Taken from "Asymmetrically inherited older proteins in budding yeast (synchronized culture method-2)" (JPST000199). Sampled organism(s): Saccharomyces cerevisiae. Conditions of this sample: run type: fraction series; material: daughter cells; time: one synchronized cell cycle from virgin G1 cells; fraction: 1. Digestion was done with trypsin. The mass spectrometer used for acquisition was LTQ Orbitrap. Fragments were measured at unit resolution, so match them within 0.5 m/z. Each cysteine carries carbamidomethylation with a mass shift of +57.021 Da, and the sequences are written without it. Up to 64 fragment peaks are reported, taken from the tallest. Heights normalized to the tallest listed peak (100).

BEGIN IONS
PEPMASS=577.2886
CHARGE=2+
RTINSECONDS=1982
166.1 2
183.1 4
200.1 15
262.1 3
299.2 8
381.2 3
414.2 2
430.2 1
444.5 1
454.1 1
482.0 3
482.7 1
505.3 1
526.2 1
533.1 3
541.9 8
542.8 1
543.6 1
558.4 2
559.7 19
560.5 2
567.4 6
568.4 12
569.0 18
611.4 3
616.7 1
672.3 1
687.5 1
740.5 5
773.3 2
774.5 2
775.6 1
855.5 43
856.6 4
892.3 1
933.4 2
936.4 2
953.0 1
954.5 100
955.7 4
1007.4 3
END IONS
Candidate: AQVDEETLDK[Label:13C(6)]
Confidence: firm, 99%
Alternatives: -
Theoretical neutral mass: 1152.5606 Da
Explained intensity: 78%
From protein: Tryptophan--tRNA ligase, cytoplasmic (WRS1, Q12109)
Protein positions: 396-405
Taxon: Saccharomyces cerevisiae
Precursor neutral mass: 1152.563 Da
Matched peaks: 954.5 -> y_8 | 855.5 -> y_7 | 569.0 -> prec-NH3^2 | 200.1 -> b_2 | 568.4 -> prec-H2O^2 | 299.2 -> b_3 | 541.9 -> y_9^2 | 740.5 -> y_6 | 183.1 -> b_2-NH3 | 856.6 -> y_7 M+1 | 955.7 -> y_8 M+1 | 611.4 -> y_5 | 381.2 -> y_3 | 936.4 -> y_8-H2O | 414.2 -> b_4 | 672.3 -> b_6